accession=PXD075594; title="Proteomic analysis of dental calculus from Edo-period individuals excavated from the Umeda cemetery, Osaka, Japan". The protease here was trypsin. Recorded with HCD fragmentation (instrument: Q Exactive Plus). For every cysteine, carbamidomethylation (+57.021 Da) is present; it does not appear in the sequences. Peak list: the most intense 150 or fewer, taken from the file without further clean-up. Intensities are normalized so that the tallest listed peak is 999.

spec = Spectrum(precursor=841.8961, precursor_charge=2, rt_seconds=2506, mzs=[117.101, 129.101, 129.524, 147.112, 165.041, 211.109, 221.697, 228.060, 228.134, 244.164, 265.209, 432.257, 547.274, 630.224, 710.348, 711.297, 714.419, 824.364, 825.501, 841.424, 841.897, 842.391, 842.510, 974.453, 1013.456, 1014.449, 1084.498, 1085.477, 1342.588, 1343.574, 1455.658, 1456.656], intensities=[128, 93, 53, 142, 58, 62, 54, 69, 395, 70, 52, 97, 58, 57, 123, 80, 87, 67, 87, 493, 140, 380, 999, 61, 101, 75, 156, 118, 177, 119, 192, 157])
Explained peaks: 129.101 (y1-H2O), 147.112 (y1), 211.109 (b2-NH3), 228.134 (b2), 432.257 (y3), 547.274 (y4), 710.348 (y5), 841.897 (prec++), 1013.456 (y8), 1084.498 (y9), 1342.588 (y11), 1455.658 (y12), 1456.656 (y12 13C)
Peptide candidates:
1. VQIEEATSDYDREK (almost certain, 99%)
Modifications: none; Monoisotopic mass: 1681.7795 Da; Precursor mass error: -1.1 ppm; Matched intensity: 38%; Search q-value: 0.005; Precursor neutral mass: 1681.778 Da